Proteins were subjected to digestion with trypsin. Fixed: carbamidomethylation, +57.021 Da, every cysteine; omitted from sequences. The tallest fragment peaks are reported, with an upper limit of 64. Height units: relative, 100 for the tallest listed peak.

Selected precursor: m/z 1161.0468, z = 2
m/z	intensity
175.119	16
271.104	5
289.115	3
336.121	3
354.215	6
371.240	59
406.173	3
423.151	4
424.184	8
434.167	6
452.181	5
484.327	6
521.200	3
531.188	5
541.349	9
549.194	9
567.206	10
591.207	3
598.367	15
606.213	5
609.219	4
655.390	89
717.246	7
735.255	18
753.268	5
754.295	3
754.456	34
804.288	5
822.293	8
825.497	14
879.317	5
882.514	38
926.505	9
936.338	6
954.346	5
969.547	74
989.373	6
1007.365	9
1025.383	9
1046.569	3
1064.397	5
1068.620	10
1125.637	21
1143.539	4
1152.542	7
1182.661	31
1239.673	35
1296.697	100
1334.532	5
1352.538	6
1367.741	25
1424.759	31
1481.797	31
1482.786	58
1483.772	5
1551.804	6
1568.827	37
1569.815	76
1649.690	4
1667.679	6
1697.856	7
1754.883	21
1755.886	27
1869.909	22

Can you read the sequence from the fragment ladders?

From precursor m/z 1161.0468 and charge 2+, the neutral mass comes to 2320.079 Da.

Start at 19.018 (water plus a proton) and follow the y series from the C-terminus:
y1 175.119: +156.101 = R
y3 371.240: +196.121 = perhaps P + V (order unknown)
y4 484.327: +113.087 = L/I
y5 541.349: +57.022 = G
y6 598.367: +57.018 = G
y7 655.390: +57.023 = G
y8 754.456: +99.066 = V
y9 825.497: +71.041 = A
y10 882.514: +57.017 = G
y11 969.547: +87.033 = S
y12 1068.620: +99.073 = V
y13 1125.637: +57.017 = G
y14 1182.661: +57.024 = G
y15 1239.673: +57.012 = G
y16 1296.697: +57.024 = G
y17 1367.741: +71.044 = A
y18 1424.759: +57.018 = G
y19 1481.797: +57.038 = G
y20 1568.827: +87.030 = S
y21 1697.856: +129.029 = E
y22 1754.883: +57.027 = G
y23 1869.909: +115.026 = D
From the end of the y ladder to the whole peptide (MH+): 451.18 = a gap, not read here

We read the b series from the N-terminus, starting from a proton (1.007):
b? 289.115: +288.108 = perhaps C(+57.02) + K, or C(+57.02) + Q (order unknown)
b? 452.181: +163.066 = Y
b? 567.206: +115.025 = D
b? 753.268: +186.062 = perhaps W, or A + D, or E + G (order unknown)
b? 954.346: +201.078 = perhaps N + S (order unknown)
b? 1025.383: +71.037 = A
b? 1352.538: +327.155 = a gap, not read here

Result: {288.108}YDGESGGAGGGGVSGAVGGGL{196.121}R, incomplete where a mass is shown. Each L may be isoleucine.

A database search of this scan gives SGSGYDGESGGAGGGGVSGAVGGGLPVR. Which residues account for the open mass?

SGSG weighs 288.107, for the gap of 288.108.
PV weighs 196.121, for the gap of 196.121.
Total: 2320.068 Da calculated, 2320.079 Da from the precursor.

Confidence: confident, 99%
Identified fragments: 175.119 is y1 | 271.104 is b4-18 | 289.115 is b4 | 336.121 is int. GYD | 354.215 is y3-17 | 371.240 is y3 | 423.151 is int. SGYD | 424.184 is a5 | 434.167 is b5-18 | 452.181 is b5 | 484.327 is y4 | 541.349 is y5 | 549.194 is b6-18 | 567.206 is b6 | 598.367 is y6 | 606.213 is b7-18 | 655.390 is y7 | 735.255 is b8-18 | 753.268 is b8 | 754.456 is y8 | 822.293 is b9-18 | 825.497 is y9 | 879.317 is b10-18 | 882.514 is y10 | 936.338 is b11-18 | 954.346 is b11 | 969.547 is y11 | 1007.365 is b12-18 | 1025.383 is b12 | 1064.397 is b13-18 | 1068.620 is y12 | 1125.637 is y13 | 1152.542 is precursor-17(2+) | 1182.661 is y14 | 1239.673 is y15 | 1296.697 is y16 | 1334.532 is b17-18 | 1352.538 is b17 | 1367.741 is y17 | 1424.759 is y18 | 1481.797 is y19 | 1551.804 is y20-17 | 1568.827 is y20 | 1697.856 is y21 | 1754.883 is y22 | 1755.886 is y22 13C | 1869.909 is y23